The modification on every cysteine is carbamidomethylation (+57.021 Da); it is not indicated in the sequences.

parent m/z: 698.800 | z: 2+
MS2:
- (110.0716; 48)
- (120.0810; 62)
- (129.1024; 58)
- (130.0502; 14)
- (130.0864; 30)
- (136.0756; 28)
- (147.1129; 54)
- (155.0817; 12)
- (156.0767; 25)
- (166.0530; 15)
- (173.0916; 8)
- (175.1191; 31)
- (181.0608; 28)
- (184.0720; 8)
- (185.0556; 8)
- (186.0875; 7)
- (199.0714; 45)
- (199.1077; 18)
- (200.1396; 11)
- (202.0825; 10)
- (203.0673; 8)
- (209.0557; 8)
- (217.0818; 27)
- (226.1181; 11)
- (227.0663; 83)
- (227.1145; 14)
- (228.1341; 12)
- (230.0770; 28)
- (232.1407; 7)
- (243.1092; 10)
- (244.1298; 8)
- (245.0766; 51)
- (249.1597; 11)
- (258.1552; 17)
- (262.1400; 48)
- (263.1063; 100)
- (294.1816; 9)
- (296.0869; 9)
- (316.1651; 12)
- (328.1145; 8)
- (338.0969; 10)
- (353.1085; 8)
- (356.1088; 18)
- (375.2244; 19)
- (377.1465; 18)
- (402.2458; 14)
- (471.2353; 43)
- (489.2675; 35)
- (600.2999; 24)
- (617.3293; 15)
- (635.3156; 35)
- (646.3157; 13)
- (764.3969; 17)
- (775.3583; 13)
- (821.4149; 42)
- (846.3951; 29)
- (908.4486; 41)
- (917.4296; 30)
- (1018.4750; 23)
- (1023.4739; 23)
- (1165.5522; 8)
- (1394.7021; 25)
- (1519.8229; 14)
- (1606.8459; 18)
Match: EDEDSGFQNLDK [99%]
PTMs: none
Molecular formula: C57H85N15O26
Monoisotopic mass: 1395.5790 Da
Explained intensity: 43%
Bonds covered: 10 of 11
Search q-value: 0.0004
Order taken from the database: E1-D2
Ions assigned:
b2-H2O	227.0663
immonium F	120.0810
y1-H2O	129.1024
y1	147.1129
b2	245.0766
y2	262.1400
y7	821.4149
y8	908.4486
y4	489.2675
y1-NH3	130.0864
a2	217.0818
y5-NH3	600.2999
y9	1023.4739
y3	375.2244
b3-H2O	356.1088
y6	764.3969
y5	617.3293
y2-H2O	244.1298

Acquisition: Species in the dataset: Spodoptera frugiperda and Trichoplusia ni. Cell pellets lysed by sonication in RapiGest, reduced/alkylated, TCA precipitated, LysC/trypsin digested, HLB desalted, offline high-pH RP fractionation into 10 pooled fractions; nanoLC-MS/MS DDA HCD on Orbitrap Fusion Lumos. Enzymatic digestion was performed using trypsin. The software merged each recognised isotope cluster into one peak at charge 1.